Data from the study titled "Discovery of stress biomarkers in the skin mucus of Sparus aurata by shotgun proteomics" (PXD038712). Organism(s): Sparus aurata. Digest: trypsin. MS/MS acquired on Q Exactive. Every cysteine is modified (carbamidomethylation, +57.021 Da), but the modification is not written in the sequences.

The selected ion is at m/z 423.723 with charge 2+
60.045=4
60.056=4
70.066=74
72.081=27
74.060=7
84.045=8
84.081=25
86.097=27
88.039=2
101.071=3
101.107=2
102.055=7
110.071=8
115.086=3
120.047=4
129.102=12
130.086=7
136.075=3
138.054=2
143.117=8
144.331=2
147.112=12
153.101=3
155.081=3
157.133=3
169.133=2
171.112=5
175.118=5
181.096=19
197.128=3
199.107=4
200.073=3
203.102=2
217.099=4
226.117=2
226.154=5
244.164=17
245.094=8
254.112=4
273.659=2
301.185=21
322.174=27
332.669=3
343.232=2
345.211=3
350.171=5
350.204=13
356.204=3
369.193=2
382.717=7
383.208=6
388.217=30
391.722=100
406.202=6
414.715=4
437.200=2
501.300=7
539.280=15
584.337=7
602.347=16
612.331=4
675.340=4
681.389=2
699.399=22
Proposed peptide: M[+15.9949]PTISGPK (confident)
PTMs: oxidation on M1
Calculated mass: 845.4317 Da
Bonds covered: 7 of 7
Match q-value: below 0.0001
Assigned peaks:
147.112	y1
244.164	y2
301.185	y3
388.217	y4
501.300	y5
602.347	y6
699.399	y7
350.204	y7^2
245.094	b2
129.102	y1-H2O
130.086	y1-NH3
226.154	y2-H2O
584.337	y6-H2O
681.389	y7-H2O
181.096	b2-CH4SO
539.280	b6-CH4SO
120.047	a1
217.099	a2
391.722	precursor-CH4SO^2
414.715	precursor-H2O^2
155.081	internal GP
171.112	internal PT-CO
199.107	internal PT
60.045	imm. S
70.066	imm. P
74.060	imm. T
84.081	imm. K-NH3
86.097	imm. L/I
101.107	imm. K